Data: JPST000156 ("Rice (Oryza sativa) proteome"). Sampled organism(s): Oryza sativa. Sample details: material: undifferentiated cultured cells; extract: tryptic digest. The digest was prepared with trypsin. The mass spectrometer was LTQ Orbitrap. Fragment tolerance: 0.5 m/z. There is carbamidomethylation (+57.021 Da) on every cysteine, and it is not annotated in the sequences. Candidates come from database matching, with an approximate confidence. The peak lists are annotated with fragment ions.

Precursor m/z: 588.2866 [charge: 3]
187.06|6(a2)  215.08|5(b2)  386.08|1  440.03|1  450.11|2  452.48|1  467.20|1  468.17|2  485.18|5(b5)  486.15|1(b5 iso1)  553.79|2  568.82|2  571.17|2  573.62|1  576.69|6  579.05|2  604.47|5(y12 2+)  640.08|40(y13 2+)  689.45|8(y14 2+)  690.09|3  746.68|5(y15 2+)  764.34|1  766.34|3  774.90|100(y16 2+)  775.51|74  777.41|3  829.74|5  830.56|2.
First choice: DVGNVAASTSVDDAEGKK
Confidence in the match: highly likely
Close rivals: none
Calculated monoisotopic mass: 1761.8381 Da
Error: -0.1 ppm
Intensity explained: 60%
Measured neutral mass: 1761.838 Da